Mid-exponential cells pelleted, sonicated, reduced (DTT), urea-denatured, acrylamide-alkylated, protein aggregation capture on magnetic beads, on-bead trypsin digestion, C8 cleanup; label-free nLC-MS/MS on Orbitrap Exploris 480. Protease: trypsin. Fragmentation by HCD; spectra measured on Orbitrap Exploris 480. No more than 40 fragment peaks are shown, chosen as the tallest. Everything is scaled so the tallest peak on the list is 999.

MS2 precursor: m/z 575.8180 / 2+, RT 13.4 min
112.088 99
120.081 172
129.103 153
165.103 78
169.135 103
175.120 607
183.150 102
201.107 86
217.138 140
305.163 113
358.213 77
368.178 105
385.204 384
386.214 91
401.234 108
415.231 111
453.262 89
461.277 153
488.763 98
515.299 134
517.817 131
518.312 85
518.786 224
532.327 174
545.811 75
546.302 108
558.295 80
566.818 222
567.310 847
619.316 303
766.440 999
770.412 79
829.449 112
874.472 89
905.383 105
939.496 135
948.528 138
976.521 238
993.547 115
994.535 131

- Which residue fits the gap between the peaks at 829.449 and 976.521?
  Gap: 147.072 | Match: phenylalanine (F) | Residue mass: 147.068

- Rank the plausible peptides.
  PMRPHPLFR (0.85)

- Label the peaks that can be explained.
  112.088: R-NH3 immonium
120.081: F immonium
175.120: y1
201.107: a2
305.163: y2-NH3
358.213: PLF internal
368.178: b3-NH3
385.204: b3
415.231: b7 2+
453.262: y7-NH3 2+
488.763: b8 2+
515.299: y4-NH3
518.786: y8-NH3 2+
532.327: y4
566.818: precursor-H2O 2+
567.310: precursor-NH3 2+
619.316: b5
766.440: y6
829.449: b7
948.528: a8
976.521: b8

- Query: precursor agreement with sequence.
  Expected m/z 575.8188; deviation -1.3 ppm.

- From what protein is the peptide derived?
  CTP synthase (pyrG, A0A4P6HL46, Solidesulfovibrio carbinolicus), residues 524 to 532.